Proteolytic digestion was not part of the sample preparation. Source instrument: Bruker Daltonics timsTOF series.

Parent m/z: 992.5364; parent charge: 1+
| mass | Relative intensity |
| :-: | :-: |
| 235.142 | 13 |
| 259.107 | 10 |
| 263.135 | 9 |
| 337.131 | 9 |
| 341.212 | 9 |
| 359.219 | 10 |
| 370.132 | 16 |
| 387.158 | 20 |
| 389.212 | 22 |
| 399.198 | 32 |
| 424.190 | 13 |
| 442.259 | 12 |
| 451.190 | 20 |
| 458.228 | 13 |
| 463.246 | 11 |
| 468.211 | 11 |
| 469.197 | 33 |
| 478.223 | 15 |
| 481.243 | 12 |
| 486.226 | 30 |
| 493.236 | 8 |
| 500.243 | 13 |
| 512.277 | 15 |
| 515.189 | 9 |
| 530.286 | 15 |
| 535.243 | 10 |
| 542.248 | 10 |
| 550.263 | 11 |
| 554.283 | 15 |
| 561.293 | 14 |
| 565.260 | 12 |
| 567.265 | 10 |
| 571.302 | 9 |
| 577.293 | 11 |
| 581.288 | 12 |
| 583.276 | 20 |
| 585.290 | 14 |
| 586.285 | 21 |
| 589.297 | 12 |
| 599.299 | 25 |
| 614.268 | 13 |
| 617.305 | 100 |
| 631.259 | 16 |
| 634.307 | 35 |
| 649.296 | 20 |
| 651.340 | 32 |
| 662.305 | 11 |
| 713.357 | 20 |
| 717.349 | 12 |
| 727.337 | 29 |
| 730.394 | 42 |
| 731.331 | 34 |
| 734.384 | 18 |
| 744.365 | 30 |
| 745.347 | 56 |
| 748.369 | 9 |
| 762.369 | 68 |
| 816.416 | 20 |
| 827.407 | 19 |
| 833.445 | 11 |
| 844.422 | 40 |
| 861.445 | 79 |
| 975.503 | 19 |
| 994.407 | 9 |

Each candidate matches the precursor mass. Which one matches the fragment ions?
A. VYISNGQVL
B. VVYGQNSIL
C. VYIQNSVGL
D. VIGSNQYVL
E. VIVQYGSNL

Answer: A

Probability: 0.99
Fragment ions:
359.22,y3 +QVL
530.29,y5 +NG
617.31,y6 +S
730.39,y7 +I
263.14,b2 +VY
463.25,b4 +IS
577.29,b5 +N
634.31,b6 +G
762.37,b7 +Q
861.45,b8 +V
341.21,y3-H2O
599.30,y6-H2O
713.36,y7-NH3
744.37,b7-H2O
745.35,b7-NH3
844.42,b8-NH3
235.14,a2
833.45,a8
975.50,prec-NH3
387.16,internal SNGQ
399.20,internal NGQV
478.22,internal YISN